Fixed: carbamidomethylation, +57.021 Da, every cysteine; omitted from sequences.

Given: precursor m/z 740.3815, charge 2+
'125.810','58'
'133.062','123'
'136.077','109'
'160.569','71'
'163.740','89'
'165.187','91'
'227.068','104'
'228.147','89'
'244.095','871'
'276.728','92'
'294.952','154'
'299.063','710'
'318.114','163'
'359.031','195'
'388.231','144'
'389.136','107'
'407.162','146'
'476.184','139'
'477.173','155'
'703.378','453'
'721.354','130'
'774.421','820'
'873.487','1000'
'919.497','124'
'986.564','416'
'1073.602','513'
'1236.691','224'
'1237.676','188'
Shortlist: {"DQYSLVASLDNVR": "99%"}
Monoisotopic mass: 1478.7365 Da | Mass error: +8.1 ppm | Taxon: Homo sapiens | Precursor neutral mass: 1478.748 Da
Labelled peaks:
'125.810','58' none
'133.062','123' none
'136.077','109' Y immonium
'160.569','71' none
'163.740','89' none
'165.187','91' none
'227.068','104' b2-NH3
'228.147','89' none
'244.095','871' b2
'276.728','92' none
'294.952','154' none
'299.063','710' none
'318.114','163' none
'359.031','195' none
'388.231','144' y3
'389.136','107' none
'407.162','146' b3
'476.184','139' b4-H2O
'477.173','155' b4-NH3
'703.378','453' y6
'721.354','130' none
'774.421','820' y7
'873.487','1000' y8
'919.497','124' none
'986.564','416' y9
'1073.602','513' y10
'1236.691','224' y11
'1237.676','188' none

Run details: The sample under study is from Homo sapiens. The peptide ions were fragmented by HCD.